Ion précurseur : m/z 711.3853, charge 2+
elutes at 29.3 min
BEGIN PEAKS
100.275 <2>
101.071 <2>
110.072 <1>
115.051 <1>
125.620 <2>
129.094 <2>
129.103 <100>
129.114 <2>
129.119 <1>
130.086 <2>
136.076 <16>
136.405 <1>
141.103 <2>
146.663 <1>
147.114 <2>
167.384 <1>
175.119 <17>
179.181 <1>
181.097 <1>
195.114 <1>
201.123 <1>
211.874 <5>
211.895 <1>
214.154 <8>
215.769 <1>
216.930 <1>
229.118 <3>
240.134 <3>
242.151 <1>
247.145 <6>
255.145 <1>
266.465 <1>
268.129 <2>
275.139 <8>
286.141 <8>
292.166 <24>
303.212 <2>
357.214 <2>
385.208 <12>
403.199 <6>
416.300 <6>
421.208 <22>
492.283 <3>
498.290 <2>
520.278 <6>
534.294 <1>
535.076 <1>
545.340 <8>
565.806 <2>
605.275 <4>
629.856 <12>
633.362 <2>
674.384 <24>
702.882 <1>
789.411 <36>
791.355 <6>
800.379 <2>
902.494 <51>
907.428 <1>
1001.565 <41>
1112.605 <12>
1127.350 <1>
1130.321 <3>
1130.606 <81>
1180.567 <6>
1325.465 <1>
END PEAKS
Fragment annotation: 175.12 (y1), 303.21 (y2), 416.30 (y3), 545.34 (y4), 674.38 (y5), 789.41 (y6), 902.49 (y7), 1001.57 (y8), 1130.61 (y9), 565.81 (y9++), 629.86 (y10++), 292.17 (b2), 421.21 (b3), 520.28 (b4), 633.36 (b5), 492.28 (y8-H2O++), 1112.61 (y9-H2O), 275.14 (b2-NH3), 403.20 (b3-H2O), 201.12 (int EV-CO), 229.12 (int EV), 357.21 (int KEV), 129.11 (immonium R), 136.08 (immonium Y)
Rank 1: YKEVIDEEIKR
Estimated probability: 0.99
Modified residues: none; Chemical formula: C63H104N16O21; Error: -0.1 ppm; Cleavages seen: 10 of 10; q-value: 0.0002; Source protein: Copper amine oxidase domain-containing protein (CD630_05430, Q188Y8)

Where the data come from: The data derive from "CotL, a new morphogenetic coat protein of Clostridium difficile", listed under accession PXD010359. Organism of origin: Clostridioides difficile 630. Recorded for this sample: strain: 630; material: spores; extract: total spore proteins, urea 8 M. The protease here was trypsin. Peptides were fragmented with HCD and the spectra were recorded on Q Exactive HF.